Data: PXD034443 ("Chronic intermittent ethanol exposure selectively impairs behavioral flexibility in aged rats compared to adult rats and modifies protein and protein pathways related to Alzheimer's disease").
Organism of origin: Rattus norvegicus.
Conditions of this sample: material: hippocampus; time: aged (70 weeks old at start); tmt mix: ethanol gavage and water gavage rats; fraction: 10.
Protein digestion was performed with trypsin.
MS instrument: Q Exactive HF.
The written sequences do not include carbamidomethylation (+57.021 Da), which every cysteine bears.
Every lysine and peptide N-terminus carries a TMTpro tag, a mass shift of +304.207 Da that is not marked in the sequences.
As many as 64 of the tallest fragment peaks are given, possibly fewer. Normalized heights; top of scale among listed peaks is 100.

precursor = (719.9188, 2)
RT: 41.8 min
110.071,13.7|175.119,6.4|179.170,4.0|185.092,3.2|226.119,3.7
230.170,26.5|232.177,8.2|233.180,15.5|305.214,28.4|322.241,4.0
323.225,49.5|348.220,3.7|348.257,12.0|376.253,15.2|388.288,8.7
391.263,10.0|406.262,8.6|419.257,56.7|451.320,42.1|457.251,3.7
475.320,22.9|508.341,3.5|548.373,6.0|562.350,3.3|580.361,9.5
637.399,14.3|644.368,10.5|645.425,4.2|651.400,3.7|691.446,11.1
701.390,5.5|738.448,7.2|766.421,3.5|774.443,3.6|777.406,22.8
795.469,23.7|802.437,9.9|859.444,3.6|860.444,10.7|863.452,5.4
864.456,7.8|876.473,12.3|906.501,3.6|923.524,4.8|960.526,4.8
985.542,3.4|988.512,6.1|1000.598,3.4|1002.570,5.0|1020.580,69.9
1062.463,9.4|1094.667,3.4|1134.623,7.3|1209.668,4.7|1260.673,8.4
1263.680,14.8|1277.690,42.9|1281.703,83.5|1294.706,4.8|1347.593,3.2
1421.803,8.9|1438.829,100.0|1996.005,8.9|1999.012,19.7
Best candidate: NPQGTWK
Confidence: 0.99
Mods: only the fixed ones; Mass error: +0.3 ppm; Explained intensity: 43%; Backbone bonds with an ion: 6 of 6; Source protein: Aldehyde oxidase 1 (Aox1, Q9Z0U5); Taxon: Rattus norvegicus; Observed mass: 1437.823 Da
Peak assignments:
110.071,13.7 "?"|175.119,6.4 "?"|179.170,4.0 "?"|185.092,3.2 "?"|226.119,3.7 "?"
230.170,26.5 "?"|232.177,8.2 "?"|233.180,15.5 "?"|305.214,28.4 "cleaved tag"|322.241,4.0 "?"
323.225,49.5 "?"|348.220,3.7 "?"|348.257,12.0 "?"|376.253,15.2 "?"|388.288,8.7 "?"
391.263,10.0 "a1"|406.262,8.6 "?"|419.257,56.7 "b1"|451.320,42.1 "y1"|457.251,3.7 "?"
475.320,22.9 "?"|508.341,3.5 "?"|548.373,6.0 "?"|562.350,3.3 "?"|580.361,9.5 "?"
637.399,14.3 "y2"|644.368,10.5 "b3"|645.425,4.2 "?"|651.400,3.7 "?"|691.446,11.1 "?"
701.390,5.5 "b4"|738.448,7.2 "y3"|766.421,3.5 "?"|774.443,3.6 "a5"|777.406,22.8 "?"
795.469,23.7 "y4"|802.437,9.9 "b5"|859.444,3.6 "?"|860.444,10.7 "?"|863.452,5.4 "?"
864.456,7.8 "?"|876.473,12.3 "?"|906.501,3.6 "y5-NH3"|923.524,4.8 "y5"|960.526,4.8 "a6"
985.542,3.4 "?"|988.512,6.1 "b6"|1000.598,3.4 "?"|1002.570,5.0 "y6-H2O"|1020.580,69.9 "y6"
1062.463,9.4 "?"|1094.667,3.4 "?"|1134.623,7.3 "?"|1209.668,4.7 "?"|1260.673,8.4 "?"
1263.680,14.8 "?"|1277.690,42.9 "?"|1281.703,83.5 "?"|1294.706,4.8 "?"|1347.593,3.2 "?"
1421.803,8.9 "?"|1438.829,100.0 "p"|1996.005,8.9 "?"|1999.012,19.7 "?"